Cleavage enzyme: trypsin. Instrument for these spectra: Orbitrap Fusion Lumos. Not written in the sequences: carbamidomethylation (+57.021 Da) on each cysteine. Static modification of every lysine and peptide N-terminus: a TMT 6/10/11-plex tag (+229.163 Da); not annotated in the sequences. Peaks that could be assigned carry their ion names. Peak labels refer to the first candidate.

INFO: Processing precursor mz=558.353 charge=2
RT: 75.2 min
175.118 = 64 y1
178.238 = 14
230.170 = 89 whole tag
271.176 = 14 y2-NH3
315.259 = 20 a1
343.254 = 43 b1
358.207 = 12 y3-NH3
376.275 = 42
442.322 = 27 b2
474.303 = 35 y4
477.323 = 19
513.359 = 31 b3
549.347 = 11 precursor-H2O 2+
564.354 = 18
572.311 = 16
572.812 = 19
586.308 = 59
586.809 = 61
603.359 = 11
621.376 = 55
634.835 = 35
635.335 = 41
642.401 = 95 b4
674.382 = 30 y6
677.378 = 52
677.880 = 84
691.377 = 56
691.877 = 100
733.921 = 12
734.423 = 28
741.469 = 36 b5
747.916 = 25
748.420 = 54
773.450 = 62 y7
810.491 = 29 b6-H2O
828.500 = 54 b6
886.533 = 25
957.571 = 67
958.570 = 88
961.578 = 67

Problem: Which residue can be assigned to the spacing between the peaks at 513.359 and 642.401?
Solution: Difference 129.042, in line with glutamate (E) (residue mass 129.043).

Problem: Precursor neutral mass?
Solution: Neutral mass: 1114.691 Da; formula: (m/z − 1.00728) × 2.

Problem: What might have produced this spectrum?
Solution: {"LVAEVSLR": "very strong, 99%"}

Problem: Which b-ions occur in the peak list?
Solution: b1, b2, b3, b4, b5 and b6.

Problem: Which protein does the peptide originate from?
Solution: Protein-glutamine gamma-glutamyltransferase 2 (TGM2, A0ABI7XYT1), residues 692 to 699.

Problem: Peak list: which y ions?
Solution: y1, y4, y6 and y7.

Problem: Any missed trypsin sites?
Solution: None were missed.